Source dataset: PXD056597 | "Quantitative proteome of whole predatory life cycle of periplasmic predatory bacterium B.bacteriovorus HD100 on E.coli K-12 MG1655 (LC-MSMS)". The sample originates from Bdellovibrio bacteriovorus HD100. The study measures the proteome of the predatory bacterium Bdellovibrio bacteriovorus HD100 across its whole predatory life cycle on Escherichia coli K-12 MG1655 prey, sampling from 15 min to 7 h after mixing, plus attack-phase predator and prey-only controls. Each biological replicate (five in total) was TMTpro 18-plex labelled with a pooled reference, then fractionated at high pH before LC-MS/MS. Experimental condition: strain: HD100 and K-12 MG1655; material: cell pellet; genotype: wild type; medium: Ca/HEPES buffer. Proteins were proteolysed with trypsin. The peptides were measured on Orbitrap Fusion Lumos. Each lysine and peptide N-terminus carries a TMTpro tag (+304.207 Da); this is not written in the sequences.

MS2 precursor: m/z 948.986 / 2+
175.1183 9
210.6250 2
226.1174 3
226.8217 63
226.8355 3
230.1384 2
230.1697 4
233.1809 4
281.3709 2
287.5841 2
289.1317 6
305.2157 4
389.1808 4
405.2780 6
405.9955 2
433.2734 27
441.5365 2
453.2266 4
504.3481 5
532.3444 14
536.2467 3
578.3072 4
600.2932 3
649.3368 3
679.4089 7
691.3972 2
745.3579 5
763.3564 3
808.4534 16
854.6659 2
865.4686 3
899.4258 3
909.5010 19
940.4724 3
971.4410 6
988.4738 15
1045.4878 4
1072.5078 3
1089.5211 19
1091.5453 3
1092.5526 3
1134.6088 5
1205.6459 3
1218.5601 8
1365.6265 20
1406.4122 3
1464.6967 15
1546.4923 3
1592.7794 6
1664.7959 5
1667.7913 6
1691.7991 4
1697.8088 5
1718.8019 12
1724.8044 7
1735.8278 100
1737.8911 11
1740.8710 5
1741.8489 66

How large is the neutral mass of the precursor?
Multiplying (m/z − 1.00728) by 2 gives a neutral mass of 1895.957 Da.

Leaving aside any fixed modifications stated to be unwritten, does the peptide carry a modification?
Negative.

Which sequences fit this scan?
* QVFETPQYFFMR 0.99

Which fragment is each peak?
y1 (175.1183), y3 (453.2266), y4 (600.2932), y5 (763.3564), y7 (988.4738), y8 (1089.5211), y9 (1218.5601), y10 (1365.6265), y11 (1464.6967), b1 (433.2734), b2 (532.3444), b3 (679.4089), b4 (808.4534), b5 (909.5010), b7 (1134.6088), y2-NH3 (289.1317), y7-NH3 (971.4410), a1 (405.2780), a2 (504.3481), p-NH3^2 (940.4724), internal PQY (389.1808), internal PQYF (536.2467), cleaved tag (305.2157)

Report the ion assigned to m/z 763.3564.
Ion y5 is the peak at m/z 763.3564: the last 5 residues (YFFMR), charge 1+.

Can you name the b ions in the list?
b1, b2, b3, b4, b5 and b7.

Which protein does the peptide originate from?
Ribonucleoside-diphosphate reductase (nrdA, Q6MLM3), residues 165 to 176.